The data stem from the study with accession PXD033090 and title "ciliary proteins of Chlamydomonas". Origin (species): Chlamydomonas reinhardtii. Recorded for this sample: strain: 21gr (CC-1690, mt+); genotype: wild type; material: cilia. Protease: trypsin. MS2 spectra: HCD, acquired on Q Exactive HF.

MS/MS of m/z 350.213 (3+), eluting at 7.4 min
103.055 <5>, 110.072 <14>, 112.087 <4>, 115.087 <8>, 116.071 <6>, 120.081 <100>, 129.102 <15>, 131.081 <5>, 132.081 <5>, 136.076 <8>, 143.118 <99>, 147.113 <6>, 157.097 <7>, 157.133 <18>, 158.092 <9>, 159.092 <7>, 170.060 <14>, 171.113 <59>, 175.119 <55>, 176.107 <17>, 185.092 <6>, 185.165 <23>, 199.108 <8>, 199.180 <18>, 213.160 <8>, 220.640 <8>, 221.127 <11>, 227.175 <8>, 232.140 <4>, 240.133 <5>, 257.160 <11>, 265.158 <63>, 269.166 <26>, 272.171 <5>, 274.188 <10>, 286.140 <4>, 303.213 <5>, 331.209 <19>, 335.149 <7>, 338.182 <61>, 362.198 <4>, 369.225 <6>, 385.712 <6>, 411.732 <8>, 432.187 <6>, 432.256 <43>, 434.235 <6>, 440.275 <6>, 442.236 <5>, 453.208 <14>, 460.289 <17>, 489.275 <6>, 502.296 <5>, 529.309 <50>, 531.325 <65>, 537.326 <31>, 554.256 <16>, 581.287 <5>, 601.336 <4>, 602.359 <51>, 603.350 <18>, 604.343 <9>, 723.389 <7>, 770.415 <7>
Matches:
  ILVADPHKR [highly likely]
Mods: none | Formula: C47H81N15O12 | Calculated mass: 1047.6189 Da | Intensity explained: 17% | Bonds covered: 6 of 8 | Source protein: Sulfur stress regulator (Sac3, Q9ZSM9) | Location: 265-273 | Species: Chlamydomonas reinhardtii | Neutral mass: 1047.617 Da | Stretches of unproven order: A4-D5
Peak assignments:
m/z 175.12: y_1
m/z 537.33: y_4
m/z 269.17: y_4++
m/z 199.18: a_2
m/z 110.07: imm. H
m/z 158.09: y_1-NH3
m/z 220.64: y_3++
m/z 411.73: y_7++
m/z 227.18: b_2
m/z 723.39: y_6
m/z 440.28: y_3
m/z 303.21: y_2
m/z 112.09: imm. R-NH3
m/z 362.20: y_6++